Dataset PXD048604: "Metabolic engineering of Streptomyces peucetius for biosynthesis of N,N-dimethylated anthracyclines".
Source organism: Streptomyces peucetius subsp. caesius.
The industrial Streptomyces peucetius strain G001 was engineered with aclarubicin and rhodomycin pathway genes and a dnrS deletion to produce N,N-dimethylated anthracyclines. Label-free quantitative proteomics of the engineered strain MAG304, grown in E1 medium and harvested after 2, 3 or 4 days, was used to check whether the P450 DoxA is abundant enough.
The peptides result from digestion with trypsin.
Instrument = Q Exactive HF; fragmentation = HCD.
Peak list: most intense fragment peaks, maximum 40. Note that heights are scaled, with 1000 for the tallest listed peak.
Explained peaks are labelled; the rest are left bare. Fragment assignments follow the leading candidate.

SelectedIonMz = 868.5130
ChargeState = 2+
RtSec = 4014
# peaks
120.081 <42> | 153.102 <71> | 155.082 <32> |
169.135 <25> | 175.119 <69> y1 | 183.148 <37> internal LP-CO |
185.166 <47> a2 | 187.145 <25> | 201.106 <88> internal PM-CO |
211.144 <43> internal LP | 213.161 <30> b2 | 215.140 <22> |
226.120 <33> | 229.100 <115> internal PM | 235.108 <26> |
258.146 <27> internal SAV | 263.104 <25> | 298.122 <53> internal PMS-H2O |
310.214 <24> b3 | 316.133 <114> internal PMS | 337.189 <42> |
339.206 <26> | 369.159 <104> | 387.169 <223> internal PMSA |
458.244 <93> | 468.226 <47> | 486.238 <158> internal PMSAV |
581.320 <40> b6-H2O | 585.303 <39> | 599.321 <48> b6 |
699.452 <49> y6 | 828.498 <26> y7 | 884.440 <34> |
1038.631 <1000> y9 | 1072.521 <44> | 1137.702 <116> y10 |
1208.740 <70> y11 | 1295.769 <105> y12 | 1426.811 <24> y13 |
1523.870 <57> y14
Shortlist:
  VLPMSAVPLELQALVR (0.99)
Modifications: none
Formula: C79H138N20O21S
Calculated monoisotopic mass: 1735.0066 Da
Backbone bonds with an ion: 9 of 15
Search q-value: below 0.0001
Source protein: Putative gluconeogenesis factor (yvcK, A0ABY6I6M7)
Residues: 148-163
Taxon: Streptomyces peucetius
Neutral mass: 1735.011 Da